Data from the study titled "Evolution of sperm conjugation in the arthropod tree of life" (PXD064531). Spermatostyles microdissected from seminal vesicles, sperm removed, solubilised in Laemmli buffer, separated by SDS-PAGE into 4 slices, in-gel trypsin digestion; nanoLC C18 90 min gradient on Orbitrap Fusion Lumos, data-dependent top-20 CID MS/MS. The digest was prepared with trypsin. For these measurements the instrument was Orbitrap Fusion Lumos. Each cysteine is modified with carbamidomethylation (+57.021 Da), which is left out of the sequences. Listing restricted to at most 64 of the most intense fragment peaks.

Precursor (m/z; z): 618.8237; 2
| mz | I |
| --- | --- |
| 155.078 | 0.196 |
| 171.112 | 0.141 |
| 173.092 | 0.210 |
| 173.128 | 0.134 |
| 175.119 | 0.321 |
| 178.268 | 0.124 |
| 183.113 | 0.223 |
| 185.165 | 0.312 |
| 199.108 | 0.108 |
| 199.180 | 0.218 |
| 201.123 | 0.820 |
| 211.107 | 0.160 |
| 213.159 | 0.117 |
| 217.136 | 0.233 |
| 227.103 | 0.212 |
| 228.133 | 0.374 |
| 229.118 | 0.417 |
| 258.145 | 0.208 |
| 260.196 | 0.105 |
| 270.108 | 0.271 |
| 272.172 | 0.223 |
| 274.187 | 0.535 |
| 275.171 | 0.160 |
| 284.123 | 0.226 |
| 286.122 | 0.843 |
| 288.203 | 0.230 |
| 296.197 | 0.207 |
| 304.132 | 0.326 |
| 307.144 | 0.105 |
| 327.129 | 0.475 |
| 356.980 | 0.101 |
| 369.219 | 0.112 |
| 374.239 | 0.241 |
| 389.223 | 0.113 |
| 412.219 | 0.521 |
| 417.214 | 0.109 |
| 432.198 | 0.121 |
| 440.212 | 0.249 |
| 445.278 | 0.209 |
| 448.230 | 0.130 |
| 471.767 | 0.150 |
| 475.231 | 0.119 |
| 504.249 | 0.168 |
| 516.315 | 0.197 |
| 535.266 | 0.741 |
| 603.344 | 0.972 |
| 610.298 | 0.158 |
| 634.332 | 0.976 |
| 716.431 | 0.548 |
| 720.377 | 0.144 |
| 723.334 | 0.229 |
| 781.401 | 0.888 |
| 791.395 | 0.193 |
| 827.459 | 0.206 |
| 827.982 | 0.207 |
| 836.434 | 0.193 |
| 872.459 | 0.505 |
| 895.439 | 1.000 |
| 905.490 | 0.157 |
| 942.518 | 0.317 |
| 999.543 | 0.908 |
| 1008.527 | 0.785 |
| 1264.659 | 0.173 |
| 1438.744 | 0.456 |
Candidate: EVLNFVSCLR [very strong]
Bonds covered: 8 of 9; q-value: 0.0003; Protein: CHCH domain-containing protein (g.17533, A0A1B6GCQ6); Measured neutral mass: 1235.633 Da; Order not shown by the fragments: E1-V2
Explained peaks: y1 175.119; y2 288.203; y3 448.230; y4 535.266; y5 634.332; y6 781.401; y7 895.439; y8 1008.527; b2 229.118; b2-H2O 211.107; a2 201.123